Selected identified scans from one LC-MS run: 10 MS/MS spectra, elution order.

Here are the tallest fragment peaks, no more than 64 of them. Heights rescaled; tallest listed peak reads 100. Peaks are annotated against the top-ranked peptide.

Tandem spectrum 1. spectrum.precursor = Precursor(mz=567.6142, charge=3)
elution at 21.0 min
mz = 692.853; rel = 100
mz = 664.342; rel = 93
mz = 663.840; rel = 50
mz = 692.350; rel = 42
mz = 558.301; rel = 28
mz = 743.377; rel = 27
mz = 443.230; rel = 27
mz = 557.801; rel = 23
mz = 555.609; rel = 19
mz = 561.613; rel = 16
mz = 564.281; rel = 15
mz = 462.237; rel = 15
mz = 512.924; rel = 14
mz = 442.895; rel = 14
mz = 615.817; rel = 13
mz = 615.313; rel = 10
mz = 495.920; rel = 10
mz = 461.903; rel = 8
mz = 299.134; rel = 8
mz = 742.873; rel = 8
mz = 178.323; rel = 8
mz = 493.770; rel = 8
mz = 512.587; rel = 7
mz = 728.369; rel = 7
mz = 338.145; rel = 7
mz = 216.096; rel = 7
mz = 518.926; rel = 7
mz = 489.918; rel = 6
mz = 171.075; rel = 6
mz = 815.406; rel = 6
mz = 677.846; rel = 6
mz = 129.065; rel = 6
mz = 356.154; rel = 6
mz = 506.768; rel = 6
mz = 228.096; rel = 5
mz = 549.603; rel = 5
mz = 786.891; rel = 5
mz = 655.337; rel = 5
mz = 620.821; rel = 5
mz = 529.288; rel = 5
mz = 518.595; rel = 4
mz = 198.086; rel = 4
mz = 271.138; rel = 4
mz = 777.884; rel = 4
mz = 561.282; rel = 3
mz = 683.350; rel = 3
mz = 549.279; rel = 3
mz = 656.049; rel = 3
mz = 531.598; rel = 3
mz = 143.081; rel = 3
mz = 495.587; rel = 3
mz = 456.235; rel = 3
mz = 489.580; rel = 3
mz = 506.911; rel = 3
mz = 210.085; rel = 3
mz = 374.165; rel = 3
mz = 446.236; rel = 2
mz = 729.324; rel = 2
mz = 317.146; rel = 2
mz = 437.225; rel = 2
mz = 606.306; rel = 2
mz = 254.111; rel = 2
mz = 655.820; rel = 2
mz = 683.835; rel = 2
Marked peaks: b_2 at 129.065 | b_3-H2O at 198.086 | b_3 at 216.096 | b_4-H2O at 299.134 | b_4 at 317.146 | b_5-H2O at 356.154 | b_5 at 374.165 | y_4 at 446.236 | y_9++ at 493.770 | y_15+++ at 495.587 | y_15+++ M+1 at 495.920 | y_10++ at 529.288 | y_11-NH3++ at 549.279 | y_11++ at 557.801 | y_11++ M+1 at 558.301 | prec-H2O+++ at 561.282 | prec-NH3+++ at 561.613 | y_12-H2O++ at 606.306 | y_12++ at 615.313 | y_12++ M+1 at 615.817 | y_13++ at 663.840 | y_13++ M+1 at 664.342 | y_14-H2O++ at 683.350 | y_14-NH3++ at 683.835 | y_14++ at 692.350 | y_14++ M+1 at 692.853 | y_15++ at 742.873 | y_15++ M+1 at 743.377 | y_16-NH3++ at 777.884
Interpretation: AGSTGPDGASTPVRPSSR isolated at M+1
Match confidence: 99%
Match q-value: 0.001 | Residues whose order the peaks leave open: A1-G2, S10-R14, P15-R18

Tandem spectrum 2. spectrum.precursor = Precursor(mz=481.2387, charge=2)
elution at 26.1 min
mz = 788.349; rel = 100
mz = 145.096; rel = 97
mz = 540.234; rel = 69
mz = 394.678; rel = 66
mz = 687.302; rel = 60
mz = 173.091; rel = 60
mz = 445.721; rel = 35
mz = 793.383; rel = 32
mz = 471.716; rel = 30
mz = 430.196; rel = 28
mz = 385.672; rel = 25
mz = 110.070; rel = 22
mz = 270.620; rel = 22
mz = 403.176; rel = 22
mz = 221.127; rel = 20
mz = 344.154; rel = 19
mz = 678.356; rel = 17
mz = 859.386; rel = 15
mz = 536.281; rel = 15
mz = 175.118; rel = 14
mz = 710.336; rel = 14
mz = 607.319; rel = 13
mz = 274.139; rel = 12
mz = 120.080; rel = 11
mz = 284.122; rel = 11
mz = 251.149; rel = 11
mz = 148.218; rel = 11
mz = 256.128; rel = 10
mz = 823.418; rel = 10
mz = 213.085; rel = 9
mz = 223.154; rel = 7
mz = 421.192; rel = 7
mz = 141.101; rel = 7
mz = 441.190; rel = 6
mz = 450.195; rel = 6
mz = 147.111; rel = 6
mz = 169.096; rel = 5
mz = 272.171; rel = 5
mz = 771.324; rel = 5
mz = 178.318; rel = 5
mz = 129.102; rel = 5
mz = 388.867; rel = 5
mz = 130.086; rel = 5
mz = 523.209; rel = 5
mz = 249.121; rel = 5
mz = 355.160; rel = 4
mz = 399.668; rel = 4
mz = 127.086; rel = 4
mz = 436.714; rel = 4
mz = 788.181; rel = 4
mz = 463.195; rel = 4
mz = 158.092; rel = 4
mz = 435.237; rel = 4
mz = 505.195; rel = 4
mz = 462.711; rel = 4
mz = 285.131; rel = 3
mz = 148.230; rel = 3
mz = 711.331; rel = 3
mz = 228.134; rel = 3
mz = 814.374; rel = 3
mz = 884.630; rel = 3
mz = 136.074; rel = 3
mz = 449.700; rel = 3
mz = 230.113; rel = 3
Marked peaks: Y immonium at 136.074 | a_2 at 141.101 | y_1-NH3 at 158.092 | b_2 at 169.096 | y_1 at 175.118 | a_3 at 256.128 | y_2 at 272.171 | b_3 at 284.122 | b_4 at 355.160 | y_3 at 435.237 | y_8-H2O++ at 436.714 | y_8++ at 445.721 | y_4 at 536.281 | y_5 at 607.319 | y_6 at 678.356 | y_7 at 793.383
Interpretation: APDAATYPR
Match confidence: 99%
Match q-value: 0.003 | Residues whose order the peaks leave open: none

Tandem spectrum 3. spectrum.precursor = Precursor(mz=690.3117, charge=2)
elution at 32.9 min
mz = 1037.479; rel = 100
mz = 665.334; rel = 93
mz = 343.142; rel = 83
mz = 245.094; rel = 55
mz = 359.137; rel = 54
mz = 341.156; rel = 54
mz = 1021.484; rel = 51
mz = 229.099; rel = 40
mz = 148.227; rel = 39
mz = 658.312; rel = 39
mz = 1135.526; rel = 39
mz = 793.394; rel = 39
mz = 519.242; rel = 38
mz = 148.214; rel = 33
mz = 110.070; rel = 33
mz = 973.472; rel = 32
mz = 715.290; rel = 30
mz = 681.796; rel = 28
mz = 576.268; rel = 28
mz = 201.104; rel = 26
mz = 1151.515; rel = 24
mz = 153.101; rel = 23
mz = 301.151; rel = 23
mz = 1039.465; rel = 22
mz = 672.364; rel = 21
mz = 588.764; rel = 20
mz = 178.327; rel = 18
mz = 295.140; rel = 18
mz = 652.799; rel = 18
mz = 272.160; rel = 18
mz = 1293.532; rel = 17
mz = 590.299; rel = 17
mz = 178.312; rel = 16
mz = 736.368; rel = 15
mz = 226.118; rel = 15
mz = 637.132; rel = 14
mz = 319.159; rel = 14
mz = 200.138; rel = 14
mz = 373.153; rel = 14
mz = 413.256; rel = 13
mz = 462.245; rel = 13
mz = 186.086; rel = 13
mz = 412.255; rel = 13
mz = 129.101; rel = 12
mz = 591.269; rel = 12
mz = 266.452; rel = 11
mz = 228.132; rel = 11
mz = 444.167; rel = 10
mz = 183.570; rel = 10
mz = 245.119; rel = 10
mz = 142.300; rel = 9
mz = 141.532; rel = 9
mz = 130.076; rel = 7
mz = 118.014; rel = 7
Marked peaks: H immonium at 110.070 | y_2-H2O at 186.086 | internal QV-CO at 200.138 | a_2 at 201.104 | internal PQ at 226.118 | internal QV at 228.132 | b_2 at 229.099 | internal PM[+15.9949] at 245.094 | y_3 at 341.156 | b_3 at 343.142 | internal NPM[+15.9949] at 359.137 | internal PM[+15.9949]GA at 373.153 | internal PQVH at 462.245 | y_10++ at 519.242 | y_11++ at 576.268 | b_11++ at 588.764 | internal PQVHQ at 590.299 | b_12++ at 652.799 | prec-CH4SO++ at 658.312 | y_6 at 665.334 | prec-NH3++ at 681.796 | b_7 at 715.290 | y_7 at 736.368 | y_8 at 793.394 | y_10 at 1037.479 | b_10 at 1039.465 | y_11 at 1151.515
Interpretation: PMNPM[+15.9949]GAPQVHQG
Match confidence: 85%
Close rivals: PM[+15.9949]NPMGAPQVHQG, 5%
The site of the modification is ambiguous.
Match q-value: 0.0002 | Taxon: Rhodotorula toruloides | Residues whose order the peaks leave open: P1-M2, P4-M5, P8-V10

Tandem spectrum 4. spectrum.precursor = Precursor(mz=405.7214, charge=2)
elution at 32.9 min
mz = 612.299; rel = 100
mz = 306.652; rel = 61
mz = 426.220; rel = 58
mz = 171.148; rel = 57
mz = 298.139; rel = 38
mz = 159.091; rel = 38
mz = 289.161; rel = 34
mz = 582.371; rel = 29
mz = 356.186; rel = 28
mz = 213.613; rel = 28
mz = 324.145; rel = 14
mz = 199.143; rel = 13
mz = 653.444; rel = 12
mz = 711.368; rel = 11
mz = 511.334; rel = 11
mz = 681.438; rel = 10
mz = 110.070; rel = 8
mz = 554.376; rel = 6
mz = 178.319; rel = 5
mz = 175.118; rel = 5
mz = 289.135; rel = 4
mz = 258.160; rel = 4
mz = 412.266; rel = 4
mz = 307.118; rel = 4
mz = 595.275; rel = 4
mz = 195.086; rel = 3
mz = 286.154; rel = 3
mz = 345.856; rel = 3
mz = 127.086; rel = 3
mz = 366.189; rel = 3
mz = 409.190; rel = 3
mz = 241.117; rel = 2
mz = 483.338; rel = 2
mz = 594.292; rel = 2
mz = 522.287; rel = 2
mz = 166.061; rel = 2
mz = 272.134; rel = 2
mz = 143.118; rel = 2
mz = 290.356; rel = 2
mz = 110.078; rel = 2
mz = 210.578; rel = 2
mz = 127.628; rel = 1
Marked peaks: H immonium at 110.070 | W immonium at 159.091 | a_2 at 171.148 | y_1 at 175.118 | internal HG at 195.086 | b_2 at 199.143 | y_4++ at 213.613 | internal VW-CO at 258.160 | y_3-NH3 at 272.134 | internal VW at 286.154 | y_3 at 289.161 | y_5-NH3++ at 298.139 | y_5++ at 306.652 | internal WH at 324.145 | y_6++ at 356.186 | y_4-NH3 at 409.190 | y_4 at 426.220 | b_4 at 522.287 | y_5-NH3 at 595.275 | y_5 at 612.299 | y_6 at 711.368
Interpretation: VVWHGGR
Match confidence: 98%
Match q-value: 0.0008 | Residues whose order the peaks leave open: none

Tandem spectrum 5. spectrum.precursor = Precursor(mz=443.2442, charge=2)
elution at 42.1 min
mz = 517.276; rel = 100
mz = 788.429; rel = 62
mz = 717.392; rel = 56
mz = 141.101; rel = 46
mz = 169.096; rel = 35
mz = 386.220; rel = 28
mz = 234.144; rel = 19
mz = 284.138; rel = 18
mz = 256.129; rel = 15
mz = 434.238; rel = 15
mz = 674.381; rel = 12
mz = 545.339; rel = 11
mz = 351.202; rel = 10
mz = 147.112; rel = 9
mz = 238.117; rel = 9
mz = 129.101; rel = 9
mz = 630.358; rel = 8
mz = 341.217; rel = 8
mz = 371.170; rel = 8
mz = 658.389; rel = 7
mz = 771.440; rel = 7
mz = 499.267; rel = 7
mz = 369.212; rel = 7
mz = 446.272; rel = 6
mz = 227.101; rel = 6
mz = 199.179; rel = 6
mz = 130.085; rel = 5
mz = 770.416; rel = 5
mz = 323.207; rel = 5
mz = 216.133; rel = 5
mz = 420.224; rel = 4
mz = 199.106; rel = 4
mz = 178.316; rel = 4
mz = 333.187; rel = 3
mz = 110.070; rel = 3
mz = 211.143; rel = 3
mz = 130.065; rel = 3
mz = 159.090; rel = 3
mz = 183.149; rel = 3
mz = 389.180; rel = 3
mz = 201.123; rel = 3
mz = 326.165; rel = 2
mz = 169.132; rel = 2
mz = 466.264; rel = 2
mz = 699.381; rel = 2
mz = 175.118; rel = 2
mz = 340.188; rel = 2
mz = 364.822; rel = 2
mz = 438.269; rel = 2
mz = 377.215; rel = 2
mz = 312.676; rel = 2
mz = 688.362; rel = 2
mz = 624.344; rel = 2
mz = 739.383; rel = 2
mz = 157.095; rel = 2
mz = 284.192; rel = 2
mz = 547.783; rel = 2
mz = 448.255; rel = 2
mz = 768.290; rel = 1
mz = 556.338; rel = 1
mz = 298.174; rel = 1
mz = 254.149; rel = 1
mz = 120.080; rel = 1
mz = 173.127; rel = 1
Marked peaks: y_1-H2O at 129.101 | y_1-NH3 at 130.085 | a_2 at 141.101 | y_1 at 147.112 | W immonium at 159.090 | b_2 at 169.096 | internal SI-CO at 173.127 | internal IP-CO at 183.149 | internal SI at 201.123 | internal IP at 211.143 | y_2-H2O at 216.133 | y_2 at 234.144 | b_3-H2O at 238.117 | b_3 at 256.129 | internal PW at 284.138 | internal SIP at 298.174 | a_4 at 341.217 | b_4-H2O at 351.202 | b_4 at 369.212 | internal PWS at 371.170 | y_3 at 420.224 | prec-H2O++ at 434.238 | a_5 at 438.269 | b_5-H2O at 448.255 | b_5 at 466.264 | y_4-H2O at 499.267 | y_4 at 517.276 | y_5 at 630.358 | y_6-H2O at 699.381 | y_6 at 717.392 | b_7 at 739.383 | y_7-H2O at 770.416 | y_7 at 788.429
Interpretation: PASIPWSK
Match confidence: 99%
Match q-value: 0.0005 | Residues whose order the peaks leave open: none

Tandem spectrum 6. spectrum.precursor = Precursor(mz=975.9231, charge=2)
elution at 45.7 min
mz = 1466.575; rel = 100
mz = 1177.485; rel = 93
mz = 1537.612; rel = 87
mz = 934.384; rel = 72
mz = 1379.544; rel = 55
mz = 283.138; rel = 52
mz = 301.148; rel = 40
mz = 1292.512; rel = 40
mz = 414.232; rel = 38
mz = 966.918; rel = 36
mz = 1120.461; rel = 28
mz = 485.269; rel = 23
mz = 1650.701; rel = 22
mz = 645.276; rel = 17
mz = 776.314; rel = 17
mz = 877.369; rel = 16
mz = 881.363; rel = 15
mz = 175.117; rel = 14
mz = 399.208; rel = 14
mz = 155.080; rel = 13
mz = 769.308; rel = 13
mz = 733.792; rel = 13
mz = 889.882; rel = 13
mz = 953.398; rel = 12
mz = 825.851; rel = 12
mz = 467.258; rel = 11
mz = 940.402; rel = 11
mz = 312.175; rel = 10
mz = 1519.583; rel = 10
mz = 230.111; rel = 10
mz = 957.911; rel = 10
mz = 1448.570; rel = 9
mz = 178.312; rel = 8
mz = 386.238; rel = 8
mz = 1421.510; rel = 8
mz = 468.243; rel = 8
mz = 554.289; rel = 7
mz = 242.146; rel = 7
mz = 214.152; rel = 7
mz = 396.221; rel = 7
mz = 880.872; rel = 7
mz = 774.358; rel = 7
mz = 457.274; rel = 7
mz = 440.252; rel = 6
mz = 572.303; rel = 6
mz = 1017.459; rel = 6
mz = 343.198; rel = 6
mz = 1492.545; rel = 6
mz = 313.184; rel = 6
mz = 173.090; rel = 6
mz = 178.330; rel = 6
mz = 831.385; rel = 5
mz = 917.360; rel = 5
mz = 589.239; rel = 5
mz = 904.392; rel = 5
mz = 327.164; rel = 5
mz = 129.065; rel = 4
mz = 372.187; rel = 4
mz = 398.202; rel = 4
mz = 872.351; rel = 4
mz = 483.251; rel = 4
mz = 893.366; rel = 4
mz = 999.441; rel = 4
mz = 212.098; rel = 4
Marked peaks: b_2-H2O at 155.080 | b_2 at 173.090 | y_1 at 175.117 | b_3-H2O at 283.138 | b_3 at 301.148 | y_2 at 312.175 | internal QLA at 313.184 | internal TQL at 343.198 | a_4 at 386.238 | b_4-H2O at 396.221 | y_3 at 399.208 | b_4 at 414.232 | a_5 at 457.274 | b_5-H2O at 467.258 | b_5-NH3 at 468.243 | b_5 at 485.269 | b_6-H2O at 554.289 | b_6 at 572.303 | b_8 at 774.358 | b_9 at 831.385 | b_10-H2O at 999.441 | b_10 at 1017.459
Interpretation: ATQLASSDGWGTM[+15.9949]C[+125.0477]SHR isolated at M+2
Match confidence: 98%
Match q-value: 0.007 | Residues whose order the peaks leave open: A1-T2, S7-D8, G11-C14

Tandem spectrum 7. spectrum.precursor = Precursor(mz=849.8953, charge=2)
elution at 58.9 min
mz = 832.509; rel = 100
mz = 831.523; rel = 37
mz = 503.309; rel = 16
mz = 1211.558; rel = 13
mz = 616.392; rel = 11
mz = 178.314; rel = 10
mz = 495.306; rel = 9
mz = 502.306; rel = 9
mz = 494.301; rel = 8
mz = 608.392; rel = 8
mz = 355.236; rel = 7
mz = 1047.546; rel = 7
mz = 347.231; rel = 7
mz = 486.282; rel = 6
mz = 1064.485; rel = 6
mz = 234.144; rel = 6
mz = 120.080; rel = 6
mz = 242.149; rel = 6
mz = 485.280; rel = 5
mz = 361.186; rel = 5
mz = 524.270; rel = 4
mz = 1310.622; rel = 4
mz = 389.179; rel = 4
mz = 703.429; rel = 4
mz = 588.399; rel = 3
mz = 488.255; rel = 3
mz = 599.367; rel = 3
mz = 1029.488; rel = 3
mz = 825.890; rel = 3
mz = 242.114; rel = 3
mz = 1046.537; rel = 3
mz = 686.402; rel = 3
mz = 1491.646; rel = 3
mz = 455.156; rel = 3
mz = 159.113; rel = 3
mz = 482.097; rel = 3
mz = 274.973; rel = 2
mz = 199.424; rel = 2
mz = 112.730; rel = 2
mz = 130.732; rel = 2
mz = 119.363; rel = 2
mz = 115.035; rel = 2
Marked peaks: F immonium at 120.080 | y_2 at 234.144 | b_3 at 242.114 | b_4 at 389.179 | b_5 at 488.255 | y_11 at 1064.485 | y_12 at 1211.558 | y_13 at 1310.622
Interpretation: PSGFVFGSSGAGNNWSK
Match confidence: 90%
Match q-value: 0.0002 | Residues whose order the peaks leave open: P1-G3, G7-W15, S16-K17

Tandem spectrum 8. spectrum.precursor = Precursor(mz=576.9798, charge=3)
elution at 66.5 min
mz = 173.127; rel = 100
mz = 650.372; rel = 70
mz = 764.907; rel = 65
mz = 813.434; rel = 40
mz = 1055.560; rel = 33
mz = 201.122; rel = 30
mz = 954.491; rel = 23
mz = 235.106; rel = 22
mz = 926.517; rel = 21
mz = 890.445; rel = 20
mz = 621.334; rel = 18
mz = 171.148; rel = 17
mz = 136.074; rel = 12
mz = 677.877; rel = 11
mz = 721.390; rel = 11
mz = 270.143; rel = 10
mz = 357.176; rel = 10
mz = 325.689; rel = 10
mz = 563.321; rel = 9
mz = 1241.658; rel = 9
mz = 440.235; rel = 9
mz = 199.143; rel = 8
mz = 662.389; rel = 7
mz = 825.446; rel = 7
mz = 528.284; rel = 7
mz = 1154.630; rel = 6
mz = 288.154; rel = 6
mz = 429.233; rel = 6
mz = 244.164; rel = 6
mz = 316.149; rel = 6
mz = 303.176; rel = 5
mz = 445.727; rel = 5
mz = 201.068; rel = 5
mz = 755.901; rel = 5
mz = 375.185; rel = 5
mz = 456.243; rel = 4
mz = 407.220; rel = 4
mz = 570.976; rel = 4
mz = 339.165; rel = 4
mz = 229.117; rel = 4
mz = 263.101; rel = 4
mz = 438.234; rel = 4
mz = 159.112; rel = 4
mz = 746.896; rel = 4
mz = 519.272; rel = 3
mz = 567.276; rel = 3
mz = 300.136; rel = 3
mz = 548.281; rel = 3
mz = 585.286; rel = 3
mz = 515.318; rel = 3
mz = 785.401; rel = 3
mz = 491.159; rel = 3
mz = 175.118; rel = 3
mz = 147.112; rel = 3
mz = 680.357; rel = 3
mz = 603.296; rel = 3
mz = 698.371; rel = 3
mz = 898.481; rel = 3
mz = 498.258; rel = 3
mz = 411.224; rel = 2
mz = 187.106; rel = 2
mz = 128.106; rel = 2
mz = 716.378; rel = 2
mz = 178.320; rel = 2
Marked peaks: Y immonium at 136.074 | internal SV-CO at 159.112 | a_2 at 173.127 | y_1 at 175.118 | internal SV at 187.106 | b_2 at 201.122 | internal VE at 229.117 | b_3-H2O at 270.143 | b_3 at 288.154 | y_2 at 303.176 | internal SVE at 316.149 | y_5++ at 325.689 | b_4-H2O at 357.176 | b_4 at 375.185 | y_6++ at 407.220 | internal LSVE at 429.233 | y_3 at 440.235 | y_8++ at 528.284 | prec-H2O+++ at 570.976 | y_10++ at 621.334 | y_5 at 650.372 | y_11++ at 677.877 | y_12++ at 721.390 | y_13-H2O++ at 755.901 | y_13++ at 764.907 | b_8-H2O at 785.401 | y_6 at 813.434 | b_9-H2O at 898.481 | y_7 at 926.517 | y_8 at 1055.560 | y_9 at 1154.630 | y_10 at 1241.658
Interpretation: SLSSLSVELYPIHQR
Match confidence: 99%
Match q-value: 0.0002 | Residues whose order the peaks leave open: S1-L2, P11-I12

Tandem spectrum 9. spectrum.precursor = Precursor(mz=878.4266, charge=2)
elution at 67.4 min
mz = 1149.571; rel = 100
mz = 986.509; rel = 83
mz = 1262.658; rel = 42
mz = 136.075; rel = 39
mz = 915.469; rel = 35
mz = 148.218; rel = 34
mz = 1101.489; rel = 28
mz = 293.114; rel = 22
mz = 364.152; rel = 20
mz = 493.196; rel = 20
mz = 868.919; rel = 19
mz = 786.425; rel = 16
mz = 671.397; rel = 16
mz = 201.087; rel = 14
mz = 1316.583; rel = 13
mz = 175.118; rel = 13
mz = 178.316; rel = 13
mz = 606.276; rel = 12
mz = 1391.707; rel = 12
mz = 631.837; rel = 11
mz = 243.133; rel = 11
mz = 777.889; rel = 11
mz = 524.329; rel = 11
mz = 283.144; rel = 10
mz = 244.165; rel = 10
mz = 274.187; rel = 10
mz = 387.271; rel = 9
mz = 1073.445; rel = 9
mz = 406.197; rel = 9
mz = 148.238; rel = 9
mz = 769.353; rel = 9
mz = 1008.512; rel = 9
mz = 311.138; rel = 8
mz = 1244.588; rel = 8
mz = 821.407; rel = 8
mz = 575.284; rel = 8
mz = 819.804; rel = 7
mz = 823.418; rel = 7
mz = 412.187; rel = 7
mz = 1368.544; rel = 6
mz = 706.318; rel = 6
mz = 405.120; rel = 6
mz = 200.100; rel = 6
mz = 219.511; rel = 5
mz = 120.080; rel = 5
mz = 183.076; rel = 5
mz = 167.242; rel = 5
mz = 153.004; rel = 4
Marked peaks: F immonium at 120.080 | Y immonium at 136.075 | y_1 at 175.118 | b_2-H2O at 183.076 | b_2 at 201.087 | internal EL at 243.133 | y_2 at 274.187 | internal YE at 293.114 | b_3 at 364.152 | y_3 at 387.271 | internal YEL at 406.197 | b_4 at 493.196 | y_4 at 524.329 | y_9++ at 575.284 | b_5 at 606.276 | y_10++ at 631.837 | y_5 at 671.397 | b_6 at 769.353 | y_12++ at 777.889 | y_6 at 786.425 | prec-H2O++ at 868.919 | y_7 at 915.469 | y_8 at 986.509 | y_9 at 1149.571 | y_10 at 1262.658 | y_11 at 1391.707
Interpretation: EAYELYAEDFHIVR isolated at M+1
Match confidence: 99%
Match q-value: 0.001 | Residues whose order the peaks leave open: E1-A2

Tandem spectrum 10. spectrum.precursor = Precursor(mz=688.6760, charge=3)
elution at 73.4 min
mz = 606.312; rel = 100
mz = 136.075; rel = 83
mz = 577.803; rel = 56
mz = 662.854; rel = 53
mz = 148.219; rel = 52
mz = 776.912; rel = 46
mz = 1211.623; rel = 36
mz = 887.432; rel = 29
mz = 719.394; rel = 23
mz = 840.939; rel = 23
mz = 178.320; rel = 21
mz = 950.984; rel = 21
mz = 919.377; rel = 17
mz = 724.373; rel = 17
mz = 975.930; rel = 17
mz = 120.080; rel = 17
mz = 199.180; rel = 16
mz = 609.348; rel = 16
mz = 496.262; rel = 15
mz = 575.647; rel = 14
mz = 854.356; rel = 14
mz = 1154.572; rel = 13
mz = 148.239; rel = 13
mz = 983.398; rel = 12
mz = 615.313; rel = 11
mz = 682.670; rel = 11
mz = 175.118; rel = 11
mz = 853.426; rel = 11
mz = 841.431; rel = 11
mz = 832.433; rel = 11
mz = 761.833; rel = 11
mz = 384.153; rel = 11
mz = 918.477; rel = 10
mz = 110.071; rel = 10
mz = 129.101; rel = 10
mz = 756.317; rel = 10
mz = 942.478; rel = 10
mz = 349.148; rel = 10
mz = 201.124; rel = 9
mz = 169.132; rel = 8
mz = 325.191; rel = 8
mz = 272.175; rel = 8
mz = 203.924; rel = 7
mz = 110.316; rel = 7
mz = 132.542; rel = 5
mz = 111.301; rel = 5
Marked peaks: H immonium at 110.071 | Y immonium at 136.075 | y_1 at 175.118 | y_2 at 272.175 | internal GYQ at 349.148 | b_3 at 384.153 | y_4 at 496.262 | y_10++ at 577.803 | y_11++ at 606.312 | y_5 at 609.348 | y_16+++ at 615.313 | y_12++ at 662.854 | prec-H2O+++ at 682.670 | y_13++ at 719.394 | y_6 at 724.373 | y_14++ at 776.912 | y_15-NH3++ at 832.433 | y_15++ at 840.939 | y_7 at 887.432 | y_17-NH3++ at 942.478 | y_17++ at 950.984 | y_11 at 1211.623
Interpretation: YGYQN[+0.9840]LIGPGLYDIHSPR
Match confidence: 95%
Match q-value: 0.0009 | Taxon: Rhodotorula toruloides | Residues whose order the peaks leave open: P9-L11, H15-S16

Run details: Species in the dataset: Yarrowia lipolytica and Rhodotorula toruloides. Sample conditions: strain: IFO0880; material: cells; method: label-free data-dependent acquisition, Orbitrap Fusion Lumos. Enzymatic digestion was performed using trypsin. Peptide fragmentation: HCD.